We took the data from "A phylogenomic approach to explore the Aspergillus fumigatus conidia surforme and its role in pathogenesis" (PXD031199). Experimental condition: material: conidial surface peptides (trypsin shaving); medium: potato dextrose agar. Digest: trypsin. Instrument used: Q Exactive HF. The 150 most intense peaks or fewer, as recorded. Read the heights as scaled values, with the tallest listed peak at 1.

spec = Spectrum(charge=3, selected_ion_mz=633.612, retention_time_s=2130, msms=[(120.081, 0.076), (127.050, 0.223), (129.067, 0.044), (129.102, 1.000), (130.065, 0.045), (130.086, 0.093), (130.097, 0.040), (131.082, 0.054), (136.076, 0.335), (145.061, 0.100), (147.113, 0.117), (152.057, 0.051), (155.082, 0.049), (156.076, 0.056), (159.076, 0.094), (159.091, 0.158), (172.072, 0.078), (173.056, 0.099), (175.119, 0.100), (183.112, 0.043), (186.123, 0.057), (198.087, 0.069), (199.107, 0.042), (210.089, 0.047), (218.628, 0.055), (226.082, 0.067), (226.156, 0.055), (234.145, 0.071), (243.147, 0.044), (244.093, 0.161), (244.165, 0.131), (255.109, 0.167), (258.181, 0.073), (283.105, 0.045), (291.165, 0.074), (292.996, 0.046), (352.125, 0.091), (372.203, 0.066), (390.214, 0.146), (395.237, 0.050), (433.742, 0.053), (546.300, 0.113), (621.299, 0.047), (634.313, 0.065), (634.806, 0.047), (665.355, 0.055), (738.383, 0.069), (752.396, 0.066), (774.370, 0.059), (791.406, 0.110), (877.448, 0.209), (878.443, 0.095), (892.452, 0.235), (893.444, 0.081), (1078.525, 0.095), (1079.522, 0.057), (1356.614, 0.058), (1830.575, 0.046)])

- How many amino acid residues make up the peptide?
  Number of residues: 18.

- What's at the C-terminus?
  Lysine (K)

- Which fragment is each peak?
  y1-H2O at 129.102; Y immonium at 136.076; y8 at 892.452; b3 at 244.093; W immonium at 159.091; y1 at 147.113; y7 at 791.406; a2 at 145.061; b2 at 173.056; y9 at 1078.525; y1-NH3 at 130.086; y3 at 291.165; y2 at 234.145; b3-H2O at 226.082; y7-NH3 at 774.370; y11 at 1356.614; y9 13C at 1079.522; y10++ at 621.299; b4-H2O at 283.105

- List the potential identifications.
    GDAGNGADYWTSRQEGSK - secure, 99%

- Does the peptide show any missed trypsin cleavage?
  The chain stayed uncut after R13, which makes 1.

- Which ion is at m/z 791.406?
  m/z 791.406 is assigned as y7, that is, the last 7 residues (SRQEGSK), charge 1+.